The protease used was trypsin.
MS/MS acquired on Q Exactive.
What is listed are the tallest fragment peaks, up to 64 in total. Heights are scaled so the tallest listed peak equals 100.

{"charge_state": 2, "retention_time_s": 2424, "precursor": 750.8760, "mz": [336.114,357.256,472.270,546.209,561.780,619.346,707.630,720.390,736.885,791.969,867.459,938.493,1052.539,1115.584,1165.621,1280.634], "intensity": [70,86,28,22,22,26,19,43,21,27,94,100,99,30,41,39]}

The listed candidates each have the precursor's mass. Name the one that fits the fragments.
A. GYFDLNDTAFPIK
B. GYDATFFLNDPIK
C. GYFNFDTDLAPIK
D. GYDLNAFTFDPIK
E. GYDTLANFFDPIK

Answer: D
Matched fragment ions of the b and y series: 2 for A, 5 for B, 2 for C, 10 for D and 6 for E.

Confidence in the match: very high, 99%
Marked peaks:
  938.493 y8
  1052.539 y9
  867.459 y7
  357.256 y3
  336.114 b3
  720.390 y6
  1165.621 y10
  1280.634 y11
  472.270 y4
  619.346 y5
  546.209 b5-NH3